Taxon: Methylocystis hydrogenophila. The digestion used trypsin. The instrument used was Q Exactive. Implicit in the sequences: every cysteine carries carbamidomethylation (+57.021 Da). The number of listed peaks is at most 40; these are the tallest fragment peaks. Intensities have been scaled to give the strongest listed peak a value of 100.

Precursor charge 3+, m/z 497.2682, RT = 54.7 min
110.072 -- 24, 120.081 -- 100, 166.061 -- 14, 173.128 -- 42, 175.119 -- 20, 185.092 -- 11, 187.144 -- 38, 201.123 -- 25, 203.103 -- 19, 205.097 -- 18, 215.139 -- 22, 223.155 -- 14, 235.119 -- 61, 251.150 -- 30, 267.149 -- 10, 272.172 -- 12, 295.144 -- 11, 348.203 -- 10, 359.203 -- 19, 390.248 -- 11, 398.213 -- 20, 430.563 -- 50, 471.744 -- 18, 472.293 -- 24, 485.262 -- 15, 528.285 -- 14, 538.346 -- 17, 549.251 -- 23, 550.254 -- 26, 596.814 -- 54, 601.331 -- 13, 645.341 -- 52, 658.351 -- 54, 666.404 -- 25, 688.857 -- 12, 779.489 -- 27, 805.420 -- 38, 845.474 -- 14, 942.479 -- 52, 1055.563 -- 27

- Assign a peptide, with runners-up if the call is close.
  LSPHLHFGELSPR
ID confidence: 0.99

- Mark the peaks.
  Imm-F = 120.08, int PH = 235.12, y(6) = 658.35, y(10)^2 = 596.81, y(8) = 942.48, y(11)^2 = 645.34, y(11)^3 = 430.56, a(2) = 173.13, y(7) = 805.42, int HL = 251.15, y(9) = 1055.56, b(2) = 201.12, Imm-H = 110.07, y(10)^3 = 398.21, y(1) = 175.12, y(3) = 359.20, y(8)^2 = 471.74, int FG = 205.10, int PHLH = 485.26, y(9)^2 = 528.29, int HL-CO = 223.16, y(5) = 601.33, y(12)^2 = 688.86, y(2) = 272.17, int SP = 185.09, int PHL = 348.20